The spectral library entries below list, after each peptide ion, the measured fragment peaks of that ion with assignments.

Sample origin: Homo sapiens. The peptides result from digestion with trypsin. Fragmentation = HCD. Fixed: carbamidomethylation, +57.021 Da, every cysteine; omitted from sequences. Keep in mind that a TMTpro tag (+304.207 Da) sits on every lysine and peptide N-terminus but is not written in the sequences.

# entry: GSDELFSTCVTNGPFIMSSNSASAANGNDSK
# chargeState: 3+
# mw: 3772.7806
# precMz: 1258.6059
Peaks
120.08;417 <immonium F>
155.08;128 <internal GP>
217.13;230 <internal PF-CO>
245.13;208 <internal PF>
302.15;140 <internal GPF>
305.22;140 <tag ion>
358.21;106 <internal PFI>
451.32;262 <y1>
477.25;128
538.35;626 <y2>
564.30;362 <b3>
597.29;142
653.38;221 <y3>
693.34;632 <b4>
767.43;126 <y4>
778.43;111 <a5>
806.42;1000 <b5>
824.44;454 <y5>
836.89;189
837.39;212
921.47;117
925.50;111 <a6>
938.49;438 <y6>
953.49;775 <b6>
992.51;103
1009.52;415 <y7>
1022.51;105 <b7-H2O>
1040.52;305 <b7>
1080.56;198 <y8>
1123.56;204 <b8-H2O>
1141.57;188 <b8>
1167.59;323 <y9>
1210.59;107
1301.60;147 <b9>
1309.65;124
1400.67;175 <b10>
1401.67;233 <b10 iso1>
1501.72;105 <b11>
1502.72;119 <b11 iso1>
1615.76;131 <b12>
Chance of being right: 99%

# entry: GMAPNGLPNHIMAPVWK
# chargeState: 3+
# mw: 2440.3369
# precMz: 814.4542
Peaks
110.07;1000 <immonium H>
212.10;182 <internal PN>
223.15;76 <internal HI-CO>
230.17;86
251.15;57 <internal HI>
269.12;80 <internal PNG>
304.14;75
305.21;82 <tag ion>
321.17;186
332.13;90
349.16;242 <internal PNH>
362.24;56 <b1>
416.72;144
451.32;369 <y1>
462.24;99 <internal LPNH>
493.28;188 <b2>
536.32;67 <a3>
564.31;583 <b3>
624.83;57
625.33;110
633.34;227
633.84;242
637.40;470 <y2>
647.34;254 <b10^2>
647.84;321 <b10^2 iso1>
664.32;61 <internal PNHIMA>
690.38;59
703.88;79 <b11^2>
704.38;109 <b11^2 iso1>
736.47;80 <y3>
769.90;96
775.41;95 <b5>
832.43;450 <b6>
833.52;705 <y4>
904.56;215 <y5>
917.52;241 <a7>
945.51;729 <b7>
1035.60;197 <y6>
1148.68;58 <y7>
1156.61;196 <b9>
Chance of being right: 99%

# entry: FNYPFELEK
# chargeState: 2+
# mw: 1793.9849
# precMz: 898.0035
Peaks
110.07;603
120.08;260 <immonium F>
136.08;310 <immonium Y>
159.09;158
175.12;258
217.13;102
230.17;380
232.18;117
233.18;230
305.22;545 <tag ion>
323.23;105
374.17;230 <internal PFE>
388.29;234
424.29;317 <a1>
451.32;887 <y1>
452.28;568 <b1>
481.31;118
538.33;183 <a2>
566.33;1000 <b2>
580.36;380 <y2>
693.45;371 <y3>
701.40;808 <a3>
729.39;949 <b3>
822.49;230 <y4>
906.46;205
969.56;117 <y5>
973.51;161 <b5>
1019.53;133
1066.61;831 <y6>
1074.56;99 <a6>
1102.56;292 <b6>
1215.64;127 <b7>
1229.68;146 <y7>
1343.72;107 <y8>
1344.70;163
1345.68;105
1633.86;226
1634.86;299
1637.86;159
1638.88;191
Chance of being right: 99%

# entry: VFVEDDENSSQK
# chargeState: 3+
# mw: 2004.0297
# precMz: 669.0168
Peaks
110.07;105
120.08;95 <immonium F>
157.06;78
174.09;57 <internal NS-CO>
181.06;57
185.06;69
202.08;90 <internal NS>
203.07;49 <internal DD-CO>
217.08;63 <internal ED-CO>
226.08;84 <internal EN-H2O>
227.07;114 <internal ED-H2O>
230.17;104
231.06;101 <internal DD>
233.18;61
244.09;61 <internal EN>
245.08;188 <internal ED>
281.19;95
281.68;72 <y2-NH3^2>
305.22;206 <tag ion>
342.09;130 <internal EDD-H2O>
360.10;122 <internal EDD>
376.29;123 <a1>
388.29;106
404.28;617 <b1>
451.32;971 <y1>
523.36;71 <a2>
551.35;1000 <b2>
561.37;67 <y2-H2O>
562.35;310 <y2-NH3>
579.38;393 <y2>
622.43;122 <a3>
650.42;862 <b3>
666.41;377 <y3>
753.44;206 <y4>
779.46;369 <b4>
850.46;54 <y5-NH3>
867.49;59 <y5>
894.49;244 <b5>
1009.52;468 <b6>
1138.56;208 <b7>
Chance of being right: 99%

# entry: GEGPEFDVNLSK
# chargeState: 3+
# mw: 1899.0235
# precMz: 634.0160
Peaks
110.07;65
120.08;980 <immonium F>
187.11;134 <internal DV-CO>
200.14;125
214.12;78 <internal VN>
215.10;60 <internal DV>
227.10;144 <internal PE>
230.17;71
233.18;76
263.10;238 <internal FD>
284.12;64 <internal EGP>
305.21;133 <tag ion>
323.18;69
362.24;74 <b1>
387.70;111
388.29;77
418.30;153
451.32;534 <y1>
463.28;55 <a2>
489.20;83 <internal PEFD>
491.28;313 <b2>
505.33;91
530.29;101 <b3-H2O>
538.35;1000 <y2>
548.30;894 <b3>
606.38;146
651.44;226 <y3>
746.40;117 <a5>
748.46;87 <y4-NH3>
756.38;63 <b5-H2O>
765.36;95
765.48;212 <y4>
774.39;852 <b5>
784.50;53
893.47;51 <a6>
921.46;54 <b6>
922.46;68
1036.49;480 <b7>
1037.49;615 <b7 iso1>
1250.60;50
Chance of being right: 99%

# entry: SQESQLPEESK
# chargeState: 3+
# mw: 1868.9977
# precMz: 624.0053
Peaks
110.07;257
199.11;385 <internal PE-CO>
216.10;132 <internal SQ>
227.10;401 <internal PE>
227.76;198
230.17;208
233.18;114
241.08;110
251.65;172
272.17;108
305.22;335 <tag ion>
307.66;170
325.18;195
351.18;107
356.15;221 <internal PEE>
368.20;116
368.70;167
388.29;98
392.25;246 <b1>
440.28;143
447.25;235 <y5^2>
447.75;269 <y5^2 iso1>
451.32;388 <y1>
468.28;155
520.31;526 <b2>
538.35;607 <y2>
567.35;246
649.34;620 <b3>
667.40;615 <y3>
718.37;278 <b4-H2O>
736.38;378 <b4>
753.41;128
796.44;307 <y4>
836.45;257 <a5>
846.43;160 <b5-H2O>
847.52;96
864.44;1000 <b5>
875.48;112 <y5-H2O>
893.49;944 <y5>
977.53;268 <b6>
Chance of being right: 99%